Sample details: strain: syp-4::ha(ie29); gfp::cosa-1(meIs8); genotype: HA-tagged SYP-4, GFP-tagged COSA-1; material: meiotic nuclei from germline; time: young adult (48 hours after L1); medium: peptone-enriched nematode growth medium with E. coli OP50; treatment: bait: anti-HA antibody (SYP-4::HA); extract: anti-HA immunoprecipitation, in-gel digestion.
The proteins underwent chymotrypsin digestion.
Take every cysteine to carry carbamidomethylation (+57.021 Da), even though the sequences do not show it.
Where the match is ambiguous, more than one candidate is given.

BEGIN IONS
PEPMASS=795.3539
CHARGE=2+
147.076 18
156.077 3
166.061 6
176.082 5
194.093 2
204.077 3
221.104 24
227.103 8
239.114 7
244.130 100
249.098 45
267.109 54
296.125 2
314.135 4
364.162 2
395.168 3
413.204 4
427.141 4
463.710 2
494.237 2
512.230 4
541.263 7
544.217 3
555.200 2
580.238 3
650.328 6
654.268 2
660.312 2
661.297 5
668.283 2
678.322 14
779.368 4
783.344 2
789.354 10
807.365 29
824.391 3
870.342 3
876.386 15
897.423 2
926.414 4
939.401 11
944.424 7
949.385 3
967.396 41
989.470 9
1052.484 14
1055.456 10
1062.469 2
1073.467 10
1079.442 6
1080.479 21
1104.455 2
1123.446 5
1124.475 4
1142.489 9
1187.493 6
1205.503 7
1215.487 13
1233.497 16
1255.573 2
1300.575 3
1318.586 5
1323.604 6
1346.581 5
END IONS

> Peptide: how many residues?
Residues: 13.

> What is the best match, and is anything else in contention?
EHPSEVQHECIPQ
Confidence in the match: high, 99%
Close rivals: none in contention

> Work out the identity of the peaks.
244.130 [y2] | 267.109 [b2] | 249.098 [b2-H2O] | 807.365 [b7] | 147.076 [y1] | 1233.497 [b10] | 678.322 [int. PSEVQH] | 1215.487 [b10-H2O] | 1073.467 [b9] | 1055.456 [b9-H2O] | 789.354 [b7-H2O] | 227.103 [y2-NH3] | 239.114 [a2] | 1205.503 [a10] | 541.263 [int. PSEVQ] | 944.424 [b8] | 1323.604 [y11] | 1346.581 [b11] | 1318.586 [a11] | 661.297 [b6-H2O] | 413.204 [int. PSEV] | 779.368 [a7] | 427.141 [int. HEC] | 314.135 [int. PSE] | 926.414 [b8-H2O] | 580.238 [b5] | 395.168 [int. QHE] | 463.710 [b8-H2O^2+] | 555.200 [int. QHEC] | 783.344 [y6] | 296.125 [int. PSE-H2O] | 494.237 [int. EVQH] | 364.162 [b3]

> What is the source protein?
Spliceosome RNA helicase DDX39B homolog (hel-1, Q18212), residues 62 to 74.

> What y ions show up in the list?
y1, y2, y6 and y11.

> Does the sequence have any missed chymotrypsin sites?
No missed sites.